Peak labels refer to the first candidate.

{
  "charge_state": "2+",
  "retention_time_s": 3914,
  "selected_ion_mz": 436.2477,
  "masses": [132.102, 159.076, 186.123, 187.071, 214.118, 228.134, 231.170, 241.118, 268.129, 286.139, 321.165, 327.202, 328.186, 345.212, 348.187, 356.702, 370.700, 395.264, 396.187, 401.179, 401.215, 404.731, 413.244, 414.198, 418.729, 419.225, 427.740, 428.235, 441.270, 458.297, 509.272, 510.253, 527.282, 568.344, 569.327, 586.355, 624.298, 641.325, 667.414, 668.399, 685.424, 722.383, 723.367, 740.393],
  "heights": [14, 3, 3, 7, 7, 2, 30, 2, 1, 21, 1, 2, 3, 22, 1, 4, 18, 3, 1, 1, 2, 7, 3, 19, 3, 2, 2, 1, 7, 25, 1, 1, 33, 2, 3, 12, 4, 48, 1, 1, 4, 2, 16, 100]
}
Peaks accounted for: 132.102 y1 +I, 231.170 y2 +V, 345.212 y3 +N, 458.297 y4 +L, 586.355 y5 +Q, 685.424 y6 +V, 187.071 b2 +DA, 286.139 b3 +V, 414.198 b4 +Q, 527.282 b5 +L, 641.325 b6 +N, 740.393 b7 +V, 327.202 y3-H2O, 328.186 y3-NH3, 441.270 y4-NH3, 569.327 y5-NH3, 668.399 y6-NH3, 268.129 b3-H2O, 396.187 b4-H2O, 509.272 b5-H2O, 510.253 b5-NH3, 624.298 b6-NH3, 722.383 b7-H2O, 723.367 b7-NH3, 159.076 a2, 186.123 int. NV-CO, 214.118 int. NV, 228.134 int. VQ
Suggested sequence: DAVQLNVI
Match confidence: 0.99
Formula: C38H66N10O13
Calculated mass: 870.4811 Da
Matched intensity: 88%
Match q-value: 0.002

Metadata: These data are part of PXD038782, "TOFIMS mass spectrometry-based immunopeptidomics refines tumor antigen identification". The specimen is from Homo sapiens. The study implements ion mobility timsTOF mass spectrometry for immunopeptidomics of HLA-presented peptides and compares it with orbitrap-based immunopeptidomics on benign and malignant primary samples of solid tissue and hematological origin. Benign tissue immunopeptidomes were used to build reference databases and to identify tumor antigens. Sample conditions: extract: HLA ligand immunoaffinity purification; method: Orbitrap Fusion Lumos DDA. Take into account that no protease digestion was applied to these peptides. The method of fragmentation was CID.